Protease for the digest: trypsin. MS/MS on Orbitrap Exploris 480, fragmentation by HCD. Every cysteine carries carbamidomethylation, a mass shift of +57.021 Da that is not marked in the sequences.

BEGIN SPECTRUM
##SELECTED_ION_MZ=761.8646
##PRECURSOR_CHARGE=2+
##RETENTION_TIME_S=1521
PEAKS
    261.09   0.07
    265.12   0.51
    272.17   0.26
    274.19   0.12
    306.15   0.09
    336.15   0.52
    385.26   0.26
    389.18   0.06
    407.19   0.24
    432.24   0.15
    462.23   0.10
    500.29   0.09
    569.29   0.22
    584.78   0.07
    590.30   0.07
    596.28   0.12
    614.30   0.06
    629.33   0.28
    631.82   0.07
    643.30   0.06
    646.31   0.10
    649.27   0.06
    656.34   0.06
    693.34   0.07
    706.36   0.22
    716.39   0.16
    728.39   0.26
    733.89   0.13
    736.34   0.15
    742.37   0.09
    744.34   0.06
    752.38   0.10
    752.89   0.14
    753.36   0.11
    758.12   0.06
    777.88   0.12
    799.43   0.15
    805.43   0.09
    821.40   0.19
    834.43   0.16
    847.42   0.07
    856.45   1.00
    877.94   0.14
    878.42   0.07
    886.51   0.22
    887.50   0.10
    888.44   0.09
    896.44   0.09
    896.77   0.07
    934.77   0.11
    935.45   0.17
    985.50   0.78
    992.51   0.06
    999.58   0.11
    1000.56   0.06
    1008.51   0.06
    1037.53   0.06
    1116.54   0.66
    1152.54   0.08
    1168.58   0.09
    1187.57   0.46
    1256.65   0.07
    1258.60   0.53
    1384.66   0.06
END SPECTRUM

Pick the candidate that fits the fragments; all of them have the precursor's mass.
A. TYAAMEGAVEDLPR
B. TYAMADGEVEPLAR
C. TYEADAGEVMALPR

(A)

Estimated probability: 99%
Marked peaks:
856.45 → y8
985.50 → y9
1116.54 → y10
1258.60 → y12
336.15 → b3
265.12 → b2
1187.57 → y11
629.33 → y5
385.26 → y3
728.39 → y6
272.17 → y2
407.19 → b4
799.43 → y7
306.15 → int(YAA)
500.29 → y4
261.09 → int(ME)
389.18 → b4-H2O
649.27 → b6-H2O